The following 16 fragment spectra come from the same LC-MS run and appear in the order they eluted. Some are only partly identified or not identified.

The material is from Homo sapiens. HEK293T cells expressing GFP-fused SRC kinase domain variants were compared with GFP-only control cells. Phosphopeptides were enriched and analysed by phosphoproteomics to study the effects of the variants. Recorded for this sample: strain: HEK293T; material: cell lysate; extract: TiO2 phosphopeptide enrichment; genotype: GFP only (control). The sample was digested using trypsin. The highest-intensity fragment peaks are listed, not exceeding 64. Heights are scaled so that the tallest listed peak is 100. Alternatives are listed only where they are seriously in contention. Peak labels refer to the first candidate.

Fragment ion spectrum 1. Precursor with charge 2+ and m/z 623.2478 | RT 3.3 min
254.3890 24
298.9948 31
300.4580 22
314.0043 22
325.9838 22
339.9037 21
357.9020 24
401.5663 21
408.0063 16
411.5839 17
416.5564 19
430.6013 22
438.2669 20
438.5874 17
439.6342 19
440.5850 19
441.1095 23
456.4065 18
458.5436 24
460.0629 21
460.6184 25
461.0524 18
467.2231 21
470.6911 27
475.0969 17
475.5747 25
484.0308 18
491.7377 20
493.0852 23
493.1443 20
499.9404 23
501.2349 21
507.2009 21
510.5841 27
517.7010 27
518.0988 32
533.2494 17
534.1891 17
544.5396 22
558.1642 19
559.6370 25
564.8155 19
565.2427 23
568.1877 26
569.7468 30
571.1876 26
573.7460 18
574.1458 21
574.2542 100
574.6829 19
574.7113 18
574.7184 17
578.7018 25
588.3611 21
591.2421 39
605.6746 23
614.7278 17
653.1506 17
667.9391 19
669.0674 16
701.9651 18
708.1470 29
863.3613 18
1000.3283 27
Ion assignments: 863.36 (y7+) | 1000.33 (b8+) | 574.25 (precursor-H3PO4++) | 591.24 (precursor-CH4SO++) | 614.73 (precursor-NH3++)
First choice: KSS[+79.9663]PEM[+15.9949]EDAR
Reliability: low
Other candidates: KS[+79.9663]SPEM[+15.9949]EDAR (very low)
Same sequence; the site is what is uncertain.
Precursor neutral mass: 1244.481 Da

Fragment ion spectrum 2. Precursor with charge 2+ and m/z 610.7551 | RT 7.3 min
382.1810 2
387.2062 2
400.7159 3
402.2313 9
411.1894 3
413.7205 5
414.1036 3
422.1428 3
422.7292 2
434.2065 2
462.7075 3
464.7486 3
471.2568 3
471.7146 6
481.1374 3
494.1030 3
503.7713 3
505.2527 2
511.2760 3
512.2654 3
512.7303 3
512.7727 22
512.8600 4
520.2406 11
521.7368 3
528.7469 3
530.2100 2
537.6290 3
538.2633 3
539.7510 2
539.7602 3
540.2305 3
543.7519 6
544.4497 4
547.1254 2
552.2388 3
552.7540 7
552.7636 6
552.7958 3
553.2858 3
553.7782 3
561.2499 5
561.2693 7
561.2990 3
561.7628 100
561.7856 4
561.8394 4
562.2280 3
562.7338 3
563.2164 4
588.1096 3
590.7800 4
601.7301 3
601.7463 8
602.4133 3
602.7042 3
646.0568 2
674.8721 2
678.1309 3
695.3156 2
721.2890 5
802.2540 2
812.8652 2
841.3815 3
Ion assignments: 402.23 (y4+) | 841.38 (y8+) | 471.71 (y9++) | 520.24 (y10++) | 422.73 (y9-H3PO4++) | 462.71 (y9-H2O++) | 471.26 (y10-H3PO4++) | 721.29 (b7-H3PO4+) | 561.76 (precursor-H3PO4++) | 601.75 (precursor-H2O++)
First choice: T[+79.9663]PTS[+79.9663]SGKPSAK
Reliability: low
Other candidates: T[+79.9663]PTSS[+79.9663]GKPSAK (very low)
Same sequence; the site is what is uncertain.
From protein: DNA topoisomerase 2-beta (TOP2B, Q02880)
Position in protein: 1317-1327
Species: Homo sapiens
Precursor neutral mass: 1219.496 Da

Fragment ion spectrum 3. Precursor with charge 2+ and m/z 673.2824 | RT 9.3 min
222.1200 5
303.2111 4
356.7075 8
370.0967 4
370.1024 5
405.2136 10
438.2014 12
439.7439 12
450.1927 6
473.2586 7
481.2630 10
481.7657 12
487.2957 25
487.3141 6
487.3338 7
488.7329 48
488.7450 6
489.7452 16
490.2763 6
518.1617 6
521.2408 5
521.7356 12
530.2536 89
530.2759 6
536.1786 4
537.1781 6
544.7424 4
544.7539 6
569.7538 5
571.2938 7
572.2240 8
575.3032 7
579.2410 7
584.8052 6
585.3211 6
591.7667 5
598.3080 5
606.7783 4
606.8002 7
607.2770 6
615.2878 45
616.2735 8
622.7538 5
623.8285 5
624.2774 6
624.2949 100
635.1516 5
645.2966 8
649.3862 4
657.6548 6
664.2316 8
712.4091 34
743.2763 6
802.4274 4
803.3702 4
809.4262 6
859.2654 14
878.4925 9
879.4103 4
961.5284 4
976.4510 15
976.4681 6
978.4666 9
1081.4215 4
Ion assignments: 303.21 (y2+) | 487.30 (y4+) | 712.41 (y6+) | 356.71 (y6++) | 879.41 (y7+) | 976.47 (y8+) | 488.73 (y8++) | 579.24 (y9++) | 622.75 (y10++) | 370.10 (b3+) | 859.27 (b7+) | 878.49 (y8-H3PO4+) | 439.74 (y8-H3PO4++) | 530.25 (y9-H3PO4++) | 536.18 (b5-H3PO4+) | 624.29 (precursor-H3PO4++)
First choice: TST[+79.9663]PS[+79.9663]PQPSKR
Reliability: high
Chemical formula: C49H86N16O24P2
From protein: Structural maintenance of chromosomes protein 5 (SMC5, Q8IY18)
Position in protein: 8-18
Species: Homo sapiens
Precursor neutral mass: 1344.550 Da

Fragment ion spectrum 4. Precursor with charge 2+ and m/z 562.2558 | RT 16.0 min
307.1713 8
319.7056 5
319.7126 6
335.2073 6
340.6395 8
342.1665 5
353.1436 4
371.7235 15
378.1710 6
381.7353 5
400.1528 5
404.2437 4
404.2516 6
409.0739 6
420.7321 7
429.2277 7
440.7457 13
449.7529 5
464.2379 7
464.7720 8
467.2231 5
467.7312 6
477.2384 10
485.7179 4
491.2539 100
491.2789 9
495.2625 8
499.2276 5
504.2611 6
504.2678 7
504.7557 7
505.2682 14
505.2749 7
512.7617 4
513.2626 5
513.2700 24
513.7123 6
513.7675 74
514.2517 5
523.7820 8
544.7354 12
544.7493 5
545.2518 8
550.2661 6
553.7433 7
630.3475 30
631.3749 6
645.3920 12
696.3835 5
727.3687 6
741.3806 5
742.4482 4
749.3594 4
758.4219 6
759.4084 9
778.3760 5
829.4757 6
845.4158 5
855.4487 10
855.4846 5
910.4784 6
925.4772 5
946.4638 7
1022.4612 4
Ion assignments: 404.25 (y4+) | 630.35 (y6+) | 855.45 (y8+) | 1022.46 (y9+) | 741.38 (y7-NH3+) | 513.27 (precursor-H3PO4++) | 553.74 (precursor-NH3++)
First choice: TS[+79.9663]PQPESGIK
Reliability: medium
Other candidates: T[+79.9663]SPQPESGIK (very low)
Same sequence; the site is what is uncertain.
From protein: RILP-like protein 1 (RILPL1, Q5EBL4)
Position in protein: 345-354
Species: Homo sapiens
Precursor neutral mass: 1122.497 Da

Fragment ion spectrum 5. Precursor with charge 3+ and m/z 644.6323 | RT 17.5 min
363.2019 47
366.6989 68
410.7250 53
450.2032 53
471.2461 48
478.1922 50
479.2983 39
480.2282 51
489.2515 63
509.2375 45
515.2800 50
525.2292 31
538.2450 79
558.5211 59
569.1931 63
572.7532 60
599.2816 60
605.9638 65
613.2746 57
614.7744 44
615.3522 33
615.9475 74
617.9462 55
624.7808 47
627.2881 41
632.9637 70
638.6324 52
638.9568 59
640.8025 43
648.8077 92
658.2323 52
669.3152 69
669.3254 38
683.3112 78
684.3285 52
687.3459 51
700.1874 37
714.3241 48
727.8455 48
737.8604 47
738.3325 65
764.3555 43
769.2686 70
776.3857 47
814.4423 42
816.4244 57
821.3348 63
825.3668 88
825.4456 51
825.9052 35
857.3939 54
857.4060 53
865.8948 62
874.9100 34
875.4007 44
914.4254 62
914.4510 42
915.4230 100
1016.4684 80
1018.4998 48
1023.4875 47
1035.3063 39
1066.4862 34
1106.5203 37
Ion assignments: 669.32 (y6+) | 857.39 (y8+) | 914.43 (y9+) | 648.81 (y13++) | 538.25 (b11++) | 683.31 (y14-H2O++) | 825.91 (y17-NH3++) | 366.70 (b8-H3PO4++) | 450.20 (b9-H2O++) | 489.25 (b11-H3PO4++) | 572.75 (b12-H2O++) | 638.63 (precursor-H2O+++) | 638.96 (precursor-NH3+++)
First choice: S[+79.9663]PVGKSPPSTGSTYGSSQK
Reliability: medium
Other candidates: SPVGKS[+79.9663]PPSTGSTYGSSQK (very low)
Same sequence; the site is what is uncertain.
From protein: Thyroid hormone receptor-associated protein 3 (THRAP3, Q9Y2W1)
Position in protein: 315-333
Species: Homo sapiens
Precursor neutral mass: 1930.875 Da

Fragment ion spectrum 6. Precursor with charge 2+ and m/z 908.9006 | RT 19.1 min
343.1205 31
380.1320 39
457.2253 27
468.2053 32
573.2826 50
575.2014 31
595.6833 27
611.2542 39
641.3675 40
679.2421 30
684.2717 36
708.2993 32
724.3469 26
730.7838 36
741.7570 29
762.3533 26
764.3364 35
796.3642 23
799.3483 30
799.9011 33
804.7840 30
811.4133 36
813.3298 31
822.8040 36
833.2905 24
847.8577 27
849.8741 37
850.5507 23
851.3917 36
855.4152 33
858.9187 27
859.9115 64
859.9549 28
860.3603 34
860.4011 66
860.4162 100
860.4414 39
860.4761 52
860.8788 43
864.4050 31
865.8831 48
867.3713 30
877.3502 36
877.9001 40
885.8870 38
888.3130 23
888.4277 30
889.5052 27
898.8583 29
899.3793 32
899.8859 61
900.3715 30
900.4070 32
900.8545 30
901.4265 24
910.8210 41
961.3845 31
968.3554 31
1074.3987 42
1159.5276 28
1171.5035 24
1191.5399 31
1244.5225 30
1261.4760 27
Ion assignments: 1074.40 (y9+) | 1244.52 (y11+) | 573.28 (b5+) | 813.33 (b15-NH3++) | 859.91 (precursor-H3PO4++) | 899.89 (precursor-H2O++) | 900.37 (precursor-NH3++)
First choice: SKEEVGINTETS[+79.9663]SAER
Reliability: very low
Other candidates: SKEEVGINTETSS[+79.9663]AER (very low); SKEEVGINTET[+79.9663]SSAER (very low)
Same sequence; the site is what is uncertain.
Precursor neutral mass: 1815.787 Da

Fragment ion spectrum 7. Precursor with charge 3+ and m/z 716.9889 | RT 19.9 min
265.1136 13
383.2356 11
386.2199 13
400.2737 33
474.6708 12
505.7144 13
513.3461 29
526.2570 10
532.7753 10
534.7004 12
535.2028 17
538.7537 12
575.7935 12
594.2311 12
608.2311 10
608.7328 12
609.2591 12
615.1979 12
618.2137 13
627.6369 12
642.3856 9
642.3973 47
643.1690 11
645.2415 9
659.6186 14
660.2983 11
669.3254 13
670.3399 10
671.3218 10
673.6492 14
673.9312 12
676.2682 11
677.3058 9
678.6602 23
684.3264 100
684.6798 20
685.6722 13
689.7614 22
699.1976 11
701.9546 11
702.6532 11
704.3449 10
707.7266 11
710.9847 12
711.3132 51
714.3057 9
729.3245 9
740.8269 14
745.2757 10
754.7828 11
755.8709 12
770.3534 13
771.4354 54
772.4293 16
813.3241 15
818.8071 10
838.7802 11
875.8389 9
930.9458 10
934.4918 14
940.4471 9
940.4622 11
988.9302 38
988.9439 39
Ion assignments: 400.27 (y3+) | 513.35 (y4+) | 642.40 (y5+) | 771.44 (y6+) | 386.22 (y6++) | 934.49 (y7+) | 575.79 (y9++) | 988.93 (y16++) | 813.32 (b7+) | 608.23 (b11++) | 689.76 (b12++) | 818.81 (b14++) | 383.24 (y3-NH3+) | 660.30 (y11-NH3++) | 534.70 (b10-H2O++) | 535.20 (b10-NH3++) | 745.28 (b13-H2O++) | 684.33 (precursor-H3PO4+++) | 710.98 (precursor-H2O+++) | 711.31 (precursor-NH3+++) | 608.73 (b11++ M+1)
First choice: TASETRS[+79.9663]EGSEYEEIPKR
Reliability: very low
Other candidates: TAS[+79.9663]ETRSEGSEYEEIPKR (very low); TASET[+79.9663]RSEGSEYEEIPKR (very low); TASETRSEGS[+79.9663]EYEEIPKR (very low)
Same sequence; the site is what is uncertain.
From protein: Protein PRRC2A (PRRC2A, P48634)
Position in protein: 1083-1100
Species: Homo sapiens
Precursor neutral mass: 2147.945 Da

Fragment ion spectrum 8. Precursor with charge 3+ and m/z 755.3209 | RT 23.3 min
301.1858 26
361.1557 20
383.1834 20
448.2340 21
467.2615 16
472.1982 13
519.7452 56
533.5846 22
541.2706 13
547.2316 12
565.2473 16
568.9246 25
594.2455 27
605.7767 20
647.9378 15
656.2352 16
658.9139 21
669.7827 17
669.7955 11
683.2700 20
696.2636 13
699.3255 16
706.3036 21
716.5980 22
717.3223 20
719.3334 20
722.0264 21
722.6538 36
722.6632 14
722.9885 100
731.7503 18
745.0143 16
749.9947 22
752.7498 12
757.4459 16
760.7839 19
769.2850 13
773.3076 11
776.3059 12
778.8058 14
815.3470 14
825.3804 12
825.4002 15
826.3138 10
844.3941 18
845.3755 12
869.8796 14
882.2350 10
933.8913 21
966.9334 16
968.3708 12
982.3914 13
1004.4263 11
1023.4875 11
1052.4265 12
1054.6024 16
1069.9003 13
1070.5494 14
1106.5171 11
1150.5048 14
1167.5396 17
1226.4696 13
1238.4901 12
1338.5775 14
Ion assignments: 301.19 (y3+) | 565.25 (y5+) | 519.75 (y10++) | 1167.54 (y11+) | 656.24 (b5+) | 968.37 (b9+) | 1226.47 (b11+) | 982.39 (b18++) | 467.26 (y5-H3PO4+) | 547.23 (y5-H2O+) | 1150.50 (y11-NH3+) | 722.65 (precursor-H3PO4+++)
First choice: [+42.0106]-MDHTEGSPAEEPPAHAPS[+79.9663]PGK
Reliability: fairly high
Chemical formula: C92H139N26O37PS
From protein: Recombining binding protein suppressor of hairless (RBPJ, Q06330)
Position in protein: 1-21
Species: Homo sapiens
Precursor neutral mass: 2262.941 Da

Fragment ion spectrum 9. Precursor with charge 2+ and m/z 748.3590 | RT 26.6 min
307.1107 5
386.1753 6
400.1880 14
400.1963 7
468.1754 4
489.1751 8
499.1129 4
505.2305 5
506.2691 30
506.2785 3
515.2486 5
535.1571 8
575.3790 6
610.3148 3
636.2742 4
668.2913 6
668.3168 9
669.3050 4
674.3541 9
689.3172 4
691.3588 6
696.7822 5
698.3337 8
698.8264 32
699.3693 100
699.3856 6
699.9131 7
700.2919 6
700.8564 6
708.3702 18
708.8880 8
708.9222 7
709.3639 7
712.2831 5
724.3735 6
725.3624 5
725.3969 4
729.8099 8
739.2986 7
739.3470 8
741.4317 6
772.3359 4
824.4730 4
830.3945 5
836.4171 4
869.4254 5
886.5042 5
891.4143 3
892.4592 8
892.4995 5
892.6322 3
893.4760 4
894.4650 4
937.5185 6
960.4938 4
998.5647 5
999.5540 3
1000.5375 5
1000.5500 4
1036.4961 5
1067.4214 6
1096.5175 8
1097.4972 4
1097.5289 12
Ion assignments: 506.27 (y4+) | 772.34 (y6+) | 1096.52 (y9+) | 400.20 (b3+) | 724.37 (b6+) | 674.35 (y6-H3PO4+) | 892.46 (b8-H3PO4+) | 699.37 (precursor-H3PO4++) | 739.35 (precursor-H2O++)
First choice: RQDPQVVS[+79.9663]PFSR
Reliability: fairly high
Chemical formula: C61H99N20O22P
From protein: Transcriptional repressor NF-X1 (NFX1, Q12986)
Position in protein: 319-330
Species: Homo sapiens
Precursor neutral mass: 1494.703 Da

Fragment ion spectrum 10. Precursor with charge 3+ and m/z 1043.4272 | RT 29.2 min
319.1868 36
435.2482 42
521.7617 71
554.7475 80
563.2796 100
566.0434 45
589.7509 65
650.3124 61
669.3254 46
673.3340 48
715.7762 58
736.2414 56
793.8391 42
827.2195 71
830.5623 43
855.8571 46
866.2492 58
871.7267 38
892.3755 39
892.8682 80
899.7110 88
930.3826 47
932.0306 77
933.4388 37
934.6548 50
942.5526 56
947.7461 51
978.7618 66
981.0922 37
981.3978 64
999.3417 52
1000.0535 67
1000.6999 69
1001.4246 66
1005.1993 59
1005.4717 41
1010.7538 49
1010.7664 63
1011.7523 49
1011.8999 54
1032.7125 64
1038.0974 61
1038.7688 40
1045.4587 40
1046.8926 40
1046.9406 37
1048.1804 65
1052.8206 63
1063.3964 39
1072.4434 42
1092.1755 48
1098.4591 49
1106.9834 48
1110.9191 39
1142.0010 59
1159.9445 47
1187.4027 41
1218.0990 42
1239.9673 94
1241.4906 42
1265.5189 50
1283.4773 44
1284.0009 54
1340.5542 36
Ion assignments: 892.38 (y16++) | 1239.97 (y22++) | 1283.48 (y23++) | 563.28 (b5+) | 650.31 (b6+) | 933.44 (b9+) | 1010.77 (precursor-H3PO4+++)
First choice: STFVQSPADAC[+57.0215]T[+79.9663]PPDTS[+79.9663]SASEDEGSLRR
Reliability: very low
Other candidates: STFVQSPADAC[+57.0215]T[+79.9663]PPDTSSASEDEGS[+79.9663]LRR (very low); STFVQSPADAC[+57.0215]T[+79.9663]PPDTSS[+79.9663]ASEDEGSLRR (very low); STFVQSPADAC[+57.0215]T[+79.9663]PPDTSSAS[+79.9663]EDEGSLRR (very low)
Same sequence; the site is what is uncertain.
Precursor neutral mass: 3127.260 Da

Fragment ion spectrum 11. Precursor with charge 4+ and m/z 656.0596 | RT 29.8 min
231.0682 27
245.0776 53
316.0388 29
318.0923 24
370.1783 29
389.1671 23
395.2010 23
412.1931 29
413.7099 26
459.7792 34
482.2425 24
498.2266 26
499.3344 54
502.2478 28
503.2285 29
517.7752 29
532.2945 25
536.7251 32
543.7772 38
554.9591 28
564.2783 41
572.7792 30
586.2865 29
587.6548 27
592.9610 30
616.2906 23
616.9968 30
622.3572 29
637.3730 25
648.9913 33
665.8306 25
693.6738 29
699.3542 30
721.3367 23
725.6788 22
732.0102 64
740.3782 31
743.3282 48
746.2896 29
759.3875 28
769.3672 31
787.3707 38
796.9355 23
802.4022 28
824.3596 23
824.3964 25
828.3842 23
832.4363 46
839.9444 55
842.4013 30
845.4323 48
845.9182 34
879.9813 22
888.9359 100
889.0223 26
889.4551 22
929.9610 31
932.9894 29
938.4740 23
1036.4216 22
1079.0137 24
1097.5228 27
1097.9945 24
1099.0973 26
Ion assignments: 499.33 (y4+) | 824.40 (y7+) | 517.78 (y9++) | 845.43 (y16++) | 888.94 (y17++) | 592.96 (y17+++) | 938.47 (y18++) | 769.37 (y22+++) | 245.08 (b2+) | 746.29 (b7+) | 839.94 (y17-H3PO4++) | 929.96 (y18-NH3++) | 932.99 (y19-H3PO4++) | 318.09 (int DDS) | 389.17 (int DSVS)
First choice: EDALDDSVSSSSVHASPLASS[+79.9663]PVRK
Reliability: medium
Other candidates: EDALDDSVSSSSVHASPLAS[+79.9663]SPVRK (very low)
Same sequence; the site is what is uncertain.
Precursor neutral mass: 2620.209 Da

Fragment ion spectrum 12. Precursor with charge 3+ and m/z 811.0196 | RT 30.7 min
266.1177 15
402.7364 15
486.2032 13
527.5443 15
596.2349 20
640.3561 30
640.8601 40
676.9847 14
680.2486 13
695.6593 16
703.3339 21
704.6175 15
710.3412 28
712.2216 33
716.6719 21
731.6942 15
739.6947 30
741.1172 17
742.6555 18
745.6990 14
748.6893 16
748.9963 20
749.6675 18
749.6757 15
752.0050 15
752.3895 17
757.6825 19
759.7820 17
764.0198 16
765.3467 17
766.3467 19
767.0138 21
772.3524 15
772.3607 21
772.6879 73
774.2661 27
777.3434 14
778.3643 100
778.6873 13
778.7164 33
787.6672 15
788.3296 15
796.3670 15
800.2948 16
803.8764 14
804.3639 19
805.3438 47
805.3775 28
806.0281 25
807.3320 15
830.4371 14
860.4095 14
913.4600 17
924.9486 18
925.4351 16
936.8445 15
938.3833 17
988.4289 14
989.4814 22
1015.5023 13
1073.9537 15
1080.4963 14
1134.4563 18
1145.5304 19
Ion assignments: 703.33 (y7+) | 913.46 (y9+) | 640.36 (y12++) | 803.88 (y14++) | 860.41 (y15++) | 924.95 (y16++) | 749.00 (y19+++) | 712.22 (b6+) | 759.78 (b12++) | 1134.46 (b20-NH3++) | 778.36 (precursor-H3PO4+++) | 805.34 (precursor-NH3+++) | 640.86 (y12++ M+1)
First choice: ADTS[+79.9663]QEIC[+57.0215]S[+79.9663]PRLPISASHSSK
Reliability: medium
Other candidates: ADT[+79.9663]SQEIC[+57.0215]S[+79.9663]PRLPISASHSSK (very low)
Same sequence; the site is what is uncertain.
From protein: Nuclear pore complex protein Nup98-Nup96 (NUP98, P52948)
Position in protein: 1020-1040
Species: Homo sapiens
Precursor neutral mass: 2430.037 Da

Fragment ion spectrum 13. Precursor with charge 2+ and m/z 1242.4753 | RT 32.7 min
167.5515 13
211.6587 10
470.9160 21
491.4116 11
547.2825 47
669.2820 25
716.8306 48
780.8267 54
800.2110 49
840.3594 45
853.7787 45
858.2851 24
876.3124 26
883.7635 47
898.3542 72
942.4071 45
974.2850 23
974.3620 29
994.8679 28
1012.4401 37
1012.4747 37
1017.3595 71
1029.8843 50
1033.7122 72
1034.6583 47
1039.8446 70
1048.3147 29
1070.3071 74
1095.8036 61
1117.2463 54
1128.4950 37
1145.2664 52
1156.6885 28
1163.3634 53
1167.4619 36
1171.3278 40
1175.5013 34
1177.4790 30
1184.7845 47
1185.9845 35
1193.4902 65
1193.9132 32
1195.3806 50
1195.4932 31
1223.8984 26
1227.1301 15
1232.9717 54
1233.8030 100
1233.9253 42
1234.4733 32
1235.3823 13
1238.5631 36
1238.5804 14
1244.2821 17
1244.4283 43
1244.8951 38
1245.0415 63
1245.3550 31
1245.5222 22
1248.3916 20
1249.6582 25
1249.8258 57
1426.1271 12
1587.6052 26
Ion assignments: 669.28 (y5+) | 898.35 (y7+) | 1238.56 (y10+) | 800.21 (b6+) | 974.29 (b8+) | 942.41 (y17-NH3++) | 1193.49 (precursor-H3PO4++)
First choice: S[+79.9663]WDDSESSGTNLNIDNEDYSR
Reliability: medium
Other candidates: SWDDSES[+79.9663]SGTNLNIDNEDYSR (very low)
Same sequence; the site is what is uncertain.
From protein: E3 ubiquitin-protein ligase Praja-1 (PJA1, Q8NG27)
Position in protein: 78-98
Species: Homo sapiens
Precursor neutral mass: 2482.936 Da

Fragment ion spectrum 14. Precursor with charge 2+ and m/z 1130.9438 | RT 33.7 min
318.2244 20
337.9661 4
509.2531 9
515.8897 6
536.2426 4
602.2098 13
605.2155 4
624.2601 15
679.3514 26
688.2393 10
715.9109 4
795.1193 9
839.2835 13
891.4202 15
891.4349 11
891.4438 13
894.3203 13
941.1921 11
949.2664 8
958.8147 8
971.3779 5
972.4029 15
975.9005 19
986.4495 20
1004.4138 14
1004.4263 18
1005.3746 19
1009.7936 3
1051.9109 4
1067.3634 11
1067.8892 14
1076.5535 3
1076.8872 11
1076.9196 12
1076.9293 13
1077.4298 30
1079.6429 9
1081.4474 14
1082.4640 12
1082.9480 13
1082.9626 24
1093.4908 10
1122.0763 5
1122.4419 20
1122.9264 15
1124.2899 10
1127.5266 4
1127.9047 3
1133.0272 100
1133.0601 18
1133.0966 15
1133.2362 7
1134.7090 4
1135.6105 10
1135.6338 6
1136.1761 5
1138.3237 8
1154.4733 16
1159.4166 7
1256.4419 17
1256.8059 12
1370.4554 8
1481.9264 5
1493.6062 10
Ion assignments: 509.25 (y5+) | 679.35 (y7+) | 891.43 (y9+) | 1493.61 (y15+) | 971.38 (y19++) | 605.22 (b6+) | 1370.46 (b13+) | 894.32 (b9-H2O+) | 1122.44 (precursor-NH3++)
First choice: MGMGNNYSGGYGT[+79.9663]PDGLGGYGR
Reliability: medium
Other candidates: MGMGNNYSGGY[+79.9663]GTPDGLGGYGR (very low); MGMGNNYS[+79.9663]GGYGTPDGLGGYGR (very low)
Same sequence; the site is what is uncertain.
From protein: Heterogeneous nuclear ribonucleoprotein H3 (HNRNPH3, P31942)
Position in protein: 302-323
Species: Homo sapiens
Precursor neutral mass: 2259.873 Da

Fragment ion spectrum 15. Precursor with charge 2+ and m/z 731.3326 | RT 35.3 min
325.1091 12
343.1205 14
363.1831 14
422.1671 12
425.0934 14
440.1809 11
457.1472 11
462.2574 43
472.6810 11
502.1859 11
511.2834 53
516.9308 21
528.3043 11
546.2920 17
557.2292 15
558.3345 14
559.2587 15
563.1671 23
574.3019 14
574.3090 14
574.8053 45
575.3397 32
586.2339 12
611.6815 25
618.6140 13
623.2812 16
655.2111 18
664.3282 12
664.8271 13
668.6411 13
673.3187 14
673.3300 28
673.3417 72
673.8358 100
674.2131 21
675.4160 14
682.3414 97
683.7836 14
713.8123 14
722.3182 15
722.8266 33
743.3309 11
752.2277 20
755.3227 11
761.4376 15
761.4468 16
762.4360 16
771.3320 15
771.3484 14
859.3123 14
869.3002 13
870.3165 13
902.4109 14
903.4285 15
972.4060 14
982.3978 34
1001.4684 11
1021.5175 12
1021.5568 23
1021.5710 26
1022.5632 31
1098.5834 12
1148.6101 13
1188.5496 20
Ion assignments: 363.18 (y3+) | 462.26 (y4+) | 575.34 (y5+) | 761.44 (y7+) | 1021.56 (y9+) | 511.28 (y9++) | 1188.55 (y10+) | 623.28 (y11++) | 574.30 (y11-H3PO4++) | 343.12 (b4-H3PO4+) | 440.18 (b5-H3PO4+) | 869.30 (b8-H2O+) | 902.41 (b9-H3PO4+) | 982.40 (b9-H2O+) | 682.34 (precursor-H3PO4++) | 722.32 (precursor-H2O++) | 722.83 (precursor-NH3++)
First choice: ESGS[+79.9663]PYSVLVDTK
Reliability: fairly high
Chemical formula: C60H97N14O26P
From protein: Zinc finger protein 652 (ZNF652, Q9Y2D9)
Position in protein: 54-66
Species: Homo sapiens
Precursor neutral mass: 1460.651 Da

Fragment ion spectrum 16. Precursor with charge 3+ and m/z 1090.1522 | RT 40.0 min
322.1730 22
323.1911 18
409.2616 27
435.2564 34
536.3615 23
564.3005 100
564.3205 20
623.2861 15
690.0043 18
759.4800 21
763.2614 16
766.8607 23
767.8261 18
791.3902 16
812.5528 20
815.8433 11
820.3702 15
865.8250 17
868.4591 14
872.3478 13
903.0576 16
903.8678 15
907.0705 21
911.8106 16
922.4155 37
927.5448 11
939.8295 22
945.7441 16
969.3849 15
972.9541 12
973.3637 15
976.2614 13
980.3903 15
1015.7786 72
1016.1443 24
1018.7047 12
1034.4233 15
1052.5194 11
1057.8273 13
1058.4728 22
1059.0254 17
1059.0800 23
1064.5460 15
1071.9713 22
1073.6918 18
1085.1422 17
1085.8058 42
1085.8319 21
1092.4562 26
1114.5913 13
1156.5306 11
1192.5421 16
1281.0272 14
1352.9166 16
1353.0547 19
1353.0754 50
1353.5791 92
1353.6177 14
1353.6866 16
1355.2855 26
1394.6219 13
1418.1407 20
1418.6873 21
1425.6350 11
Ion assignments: 922.42 (y17++) | 1156.53 (y22++) | 1353.08 (y25++) | 322.17 (b3+) | 435.26 (b4+) | 564.30 (b5+) | 1425.64 (b13+) | 1418.14 (b26++) | 1059.03 (y21-H3PO4++) | 1064.55 (b21-H3PO4++) | 1353.58 (y25++ M+1)
First choice: [-17.0265]-QLPLEPES[+79.9663]PSGQVGPRPAPPQEES[+79.9663]PSSEAK
Reliability: medium
Other candidates: [-17.0265]-QLPLEPES[+79.9663]PSGQVGPRPAPPQEESPS[+79.9663]SEAK (very low)
Same sequence; the site is what is uncertain.
From protein: MAP7 domain-containing protein 1 (MAP7D1, Q3KQU3)
Position in protein: 63-92
Species: Homo sapiens
Precursor neutral mass: 3267.435 Da